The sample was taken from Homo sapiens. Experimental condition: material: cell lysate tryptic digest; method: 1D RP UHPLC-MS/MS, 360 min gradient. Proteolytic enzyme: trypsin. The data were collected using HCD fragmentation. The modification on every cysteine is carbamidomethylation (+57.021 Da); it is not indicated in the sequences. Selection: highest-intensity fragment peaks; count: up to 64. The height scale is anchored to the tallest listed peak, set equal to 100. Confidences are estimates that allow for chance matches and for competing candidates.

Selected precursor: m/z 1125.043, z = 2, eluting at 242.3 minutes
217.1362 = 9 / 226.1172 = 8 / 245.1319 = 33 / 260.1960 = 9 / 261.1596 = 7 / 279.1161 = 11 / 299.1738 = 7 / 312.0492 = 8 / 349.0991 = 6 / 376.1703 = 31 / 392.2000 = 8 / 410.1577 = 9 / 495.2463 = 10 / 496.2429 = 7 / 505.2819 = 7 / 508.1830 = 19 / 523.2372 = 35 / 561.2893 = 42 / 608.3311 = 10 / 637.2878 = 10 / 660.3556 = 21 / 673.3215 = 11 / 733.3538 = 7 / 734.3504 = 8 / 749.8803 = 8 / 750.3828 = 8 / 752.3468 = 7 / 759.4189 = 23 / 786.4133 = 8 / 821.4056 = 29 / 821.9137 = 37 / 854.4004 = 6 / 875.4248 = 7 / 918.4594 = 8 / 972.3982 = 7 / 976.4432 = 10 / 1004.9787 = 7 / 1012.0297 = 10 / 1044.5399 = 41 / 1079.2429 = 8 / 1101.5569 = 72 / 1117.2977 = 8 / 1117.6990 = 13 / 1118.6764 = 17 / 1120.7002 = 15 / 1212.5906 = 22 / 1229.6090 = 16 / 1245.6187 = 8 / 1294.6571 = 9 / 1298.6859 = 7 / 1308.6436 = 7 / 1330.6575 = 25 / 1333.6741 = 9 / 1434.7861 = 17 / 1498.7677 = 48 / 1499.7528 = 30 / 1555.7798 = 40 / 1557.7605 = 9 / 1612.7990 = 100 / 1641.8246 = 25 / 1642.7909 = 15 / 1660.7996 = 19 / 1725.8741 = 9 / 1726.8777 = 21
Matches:
1. IMMFIGGPATQGPGMVVGDELK selected as M+1, 0.90
Modifications: none; Protein: Protein transport protein Sec23A (SEC23A, Q15436); Protein's organism: Homo sapiens; Precursor neutral mass: 2248.071 Da (M+1 peak); Order taken from the database: I1-M2, P8-A9, P13-M15, G18-E20, L21-K22
Peak labels:
| m/z | ion |
|---|---|
| 1612.7990 | y17 |
| 1101.5569 | y11 |
| 1498.7677 | y15 |
| 561.2893 | y5 |
| 1044.5399 | y10 |
| 1555.7798 | y16 |
| 523.2372 | b4 |
| 245.1319 | b2 |
| 376.1703 | b3 |
| 1330.6575 | y13 |
| 759.4189 | y7 |
| 1212.5906 | y12-NH3 |
| 1726.8777 | b18-H2O |
| 660.3556 | y6 |
| 1229.6090 | y12 |
| 279.1161 | internal-MF |
| 495.2463 | a4 |
| 1725.8741 | y18 |
| 410.1577 | internal-MMF |
| 217.1362 | a2 |
| 260.1960 | y2 |
| 750.3828 | y15(2+) 13C |
| 749.8803 | y15(2+) |
| 392.2000 | internal-MFI |
| 226.1172 | internal-GPA |
| 918.4594 | b9 |
| 261.1596 | internal-FI |